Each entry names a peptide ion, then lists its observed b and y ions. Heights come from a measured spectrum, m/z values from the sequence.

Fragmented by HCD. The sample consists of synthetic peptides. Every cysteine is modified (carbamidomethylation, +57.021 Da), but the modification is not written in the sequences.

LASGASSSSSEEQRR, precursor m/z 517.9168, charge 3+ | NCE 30
185.128 12 b2+
459.279 1 y3+
489.734 2 y8++
533.250 4 y9++
576.766 14 y10++
612.284 7 y11++
640.795 17 y12++
684.311 100 y13++
689.316 4 b14++
719.829 32 y14++

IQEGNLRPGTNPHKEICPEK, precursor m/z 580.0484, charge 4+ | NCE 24
242.150 16 b2+
371.193 1 b3+
569.290 1 y9++
649.667 15 y17+++
692.681 100 y18+++
735.367 51 y19+++
753.872 3 y13++
775.365 1 y6+

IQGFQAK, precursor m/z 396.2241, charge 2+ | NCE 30
147.113 20 y1+
218.150 34 y2+
242.150 18 b2+
299.171 3 b3+
339.682 4 y6++
346.208 15 y3+
493.277 8 y4+
550.298 100 y5+
678.357 30 y6+

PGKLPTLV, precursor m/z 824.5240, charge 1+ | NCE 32
155.081 2 b2+
231.170 9 y2+
283.176 42 b3+
332.218 4 y3+
396.261 100 b4+
429.271 64 y4+
493.313 4 b5+
542.355 12 y5+
594.361 13 b6+
670.450 3 y6+
707.445 25 b7+
727.471 2 y7+

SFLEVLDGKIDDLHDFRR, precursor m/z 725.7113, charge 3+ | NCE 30
175.119 12 y1+
235.108 68 b2+
239.648 3 y3++
348.192 30 b3+
422.233 21 y6++
477.234 25 b4+
478.288 14 y3+
479.746 11 y7++
537.260 1 y8++
576.303 10 b5+
593.315 2 y4+
593.802 6 y9++
657.849 2 y10++
686.360 79 y11++
743.873 49 y12++
791.909 9 b14++
800.416 100 y13++
843.458 14 y6+
849.950 74 y14++
914.471 83 y15++
958.485 9 y7+
971.013 56 y16++

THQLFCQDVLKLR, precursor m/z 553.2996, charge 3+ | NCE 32
175.119 19 y1+
208.653 1 y3++
239.114 100 b2+
265.195 6 y4++
288.203 20 y2+
314.166 3 b5++
314.729 11 y5++
367.172 35 b3+
372.242 4 y6++
394.181 3 b6++
416.298 41 y3+
436.272 3 y7++
480.257 31 b4+
515.724 5 b8++
516.287 24 y8++
529.382 80 y4+
589.821 30 y9++
627.325 29 b5+
628.450 40 y5+
646.363 26 y10++
710.392 29 y11++
743.477 50 y6+
778.922 2 y12++
787.356 9 b6+
871.536 26 y7+
915.414 2 b7+
1030.441 14 b8+
1129.510 3 b9+
1178.635 15 y9+

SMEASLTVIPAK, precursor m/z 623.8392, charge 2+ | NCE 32
147.113 11 y1+
218.150 6 y2+
219.080 40 b2+
315.203 100 y3+
348.122 19 b3+
419.159 5 b4+
428.287 20 y4+
506.192 2 b5+
527.355 7 y5+
628.403 23 y6+
741.487 13 y7+
828.519 24 y8+
899.556 27 y9+
932.476 3 b9+
1028.599 28 y10+

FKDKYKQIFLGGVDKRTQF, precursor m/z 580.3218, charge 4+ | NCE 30
166.086 100 y1+
276.171 18 b2+
340.198 25 y5++
391.198 7 b3+
397.711 7 y6++
405.729 11 b6++
469.758 18 b7++
475.756 7 y8++
504.267 29 y9++
526.300 25 b8++
551.294 7 y4+
560.809 43 y10++
599.835 11 b9++
600.665 4 y15+++
634.343 61 y11++
643.363 14 y16+++
656.377 11 b10++
675.714 7 b17+++
679.389 14 y5+
681.706 79 y17+++
690.885 36 y12++
713.398 18 b12++
724.404 46 y18+++
754.915 18 y13++
794.416 18 y6+
810.451 7 b6+
818.962 4 y14++
820.446 11 b14++
900.494 7 y15++
1007.527 11 y9+

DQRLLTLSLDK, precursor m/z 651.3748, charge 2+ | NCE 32
147.113 25 y1+
244.093 2 b2+
262.140 35 y2+
364.208 2 b6++
375.224 11 y3+
400.194 3 b3+
462.256 13 y4+
464.267 2 b8++
513.278 2 b4+
529.832 2 y9++
575.340 4 y5+
593.861 100 y10++
626.362 7 b5+
676.388 7 y6+
727.410 9 b6+
789.472 3 y7+
840.494 13 b7+
902.556 3 y8+
927.526 19 b8+
1040.610 22 b9+
1155.637 24 b10+

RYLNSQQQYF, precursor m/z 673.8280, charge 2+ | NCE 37
166.086 43 y1+
317.669 19 b5++
320.172 17 b2+
329.150 37 y2+
381.698 7 b6++
433.256 41 b3+
445.728 11 b7++
457.208 1 y3+
509.757 8 b8++
547.299 80 b4+
591.289 3 b9++
634.331 50 b5+
762.389 100 b6+
890.448 72 b7+
1018.506 67 b8+
1181.570 3 b9+

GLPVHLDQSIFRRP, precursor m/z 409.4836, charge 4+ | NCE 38
116.071 7 y1+
171.113 17 b2+
272.172 11 y2+
288.174 3 y4++
344.716 5 y5++
388.232 11 y6++
423.567 61 y10+++
452.262 93 y7++
509.775 54 y8++
566.317 100 y9++
575.341 3 y4+
634.847 55 y10++
684.381 17 y11++

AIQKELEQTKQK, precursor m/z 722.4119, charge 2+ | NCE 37
147.113 18 y1+
185.128 59 b2+
275.171 59 y2+
313.187 32 b3+
403.266 47 y3+
504.314 33 y4+
570.325 36 b5+
632.373 52 y5+
683.409 23 b6+
761.415 36 y6+
874.499 73 y7+
1003.542 100 y8+
1131.637 85 y9+
1259.695 24 y10+